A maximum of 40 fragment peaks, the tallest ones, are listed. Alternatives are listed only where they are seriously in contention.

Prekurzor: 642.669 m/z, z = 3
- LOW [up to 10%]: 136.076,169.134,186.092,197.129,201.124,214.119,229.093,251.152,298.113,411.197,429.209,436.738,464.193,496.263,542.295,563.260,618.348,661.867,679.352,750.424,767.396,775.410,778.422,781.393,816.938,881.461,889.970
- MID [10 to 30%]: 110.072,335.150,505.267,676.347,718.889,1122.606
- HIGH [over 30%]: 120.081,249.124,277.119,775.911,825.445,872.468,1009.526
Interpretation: FEVNNSLLHPVIVEC[Carbamidomethyl]R
Conf.: 99%
Other contenders: -
Modified residues: carbamidomethylation on C15; Molecular formula: C85H136N24O25S; Share of listed intensity explained: 92%; Bonds covered: 14 of 15; Protein: Xaa-Pro dipeptidase (pepd, Q7SXT5); Protein's organism: Danio rerio; Order not shown by the fragments: C15-R16
What each peak is: 110.072: immonium H, 120.081: immonium F, 169.134: internal PV-CO, 197.129: internal PV, 201.124: internal SL, 214.119: internal VN, 229.093: internal NN, 249.124: a2, 251.152: internal LH, 277.119: b2, 335.150: y2, 429.209: internal NNSL, 436.738: y7++, 464.193: y3, 496.263: y8-H2O++, 505.267: y8++, 563.260: y4, 618.348: y10++, 661.867: y11++, 676.347: y5, 718.889: y12++, 767.396: y13-NH3++, 775.410: y6, 775.911: y13++, 816.938: y14-NH3++, 825.445: y14++, 872.468: y7, 881.461: y15-NH3++, 889.970: y15++, 1009.526: y8, 1122.606: y9

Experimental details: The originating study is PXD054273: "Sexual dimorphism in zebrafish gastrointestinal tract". The analysed material came from Danio rerio. GI tract homogenized in 1% SDS with sonication; proteins run ~2 cm into 12% SDS-PAGE, in-gel reduction, alkylation and trypsin digestion; peptides extracted with formic acid/acetonitrile; label-free LC-MS/MS on Q Exactive HF. Cleaved with trypsin. Recorded with HCD fragmentation (instrument: Q Exactive HF).